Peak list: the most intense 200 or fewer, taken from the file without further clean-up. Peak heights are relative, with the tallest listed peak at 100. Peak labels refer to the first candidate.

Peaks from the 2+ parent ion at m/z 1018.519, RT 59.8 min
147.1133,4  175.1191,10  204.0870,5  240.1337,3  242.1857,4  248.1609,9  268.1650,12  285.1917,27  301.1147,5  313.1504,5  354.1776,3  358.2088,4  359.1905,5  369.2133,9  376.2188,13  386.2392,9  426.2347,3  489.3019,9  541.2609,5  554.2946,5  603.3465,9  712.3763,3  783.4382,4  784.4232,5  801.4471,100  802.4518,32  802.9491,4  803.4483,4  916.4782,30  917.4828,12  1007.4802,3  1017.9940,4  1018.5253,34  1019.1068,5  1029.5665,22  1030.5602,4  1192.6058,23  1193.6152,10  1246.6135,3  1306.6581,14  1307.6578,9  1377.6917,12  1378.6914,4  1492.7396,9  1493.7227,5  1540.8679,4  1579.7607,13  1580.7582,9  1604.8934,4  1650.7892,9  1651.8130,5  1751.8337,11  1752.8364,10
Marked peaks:
mz,ion
147.1133,y1 +K
248.1609,y2 +T
376.2188,y3 +Q
489.3019,y4 +L
603.3465,y5 +N
801.4471,y7 +PT
916.4782,y8 +D
1029.5665,y9 +L
1192.6058,y10 +Y
1306.6581,y11 +N
1377.6917,y12 +A
1492.7396,y13 +D
1579.7607,y14 +S
1650.7892,y15 +A
1751.8337,y16 +T
285.1917,b2 +LK(+43.01)
386.2392,b3 +T
1007.4802,b9
358.2088,y3-H2O
359.1905,y3-NH3
783.4382,y7-H2O
784.4232,y7-NH3
268.1650,b2-NH3
369.2133,b3-NH3
1018.5253,parent 2+
301.1147,DAN internal
313.1504,PTN internal
426.2347,PTNL internal
554.2946,PTNLQ internal
802.4518,y7 isotope
803.4483,y7 2nd isotope
917.4828,y8 isotope
1193.6152,y10 isotope
1307.6578,y11 isotope
1378.6914,y12 isotope
1580.7582,y14 isotope
1752.8364,y16 isotope
Ranked matches:
  LK(+43.01)TASDANYLDPTNLQTK | probable
Mods: carbamylation on K2
Calculated monoisotopic mass: 2035.0222 Da
Matched intensity: 88%
Cleavages seen: 15 of 17

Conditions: Species sampled: Dreissena polymorpha. The digesting enzyme was trypsin. The mass spectrometer was Q Exactive.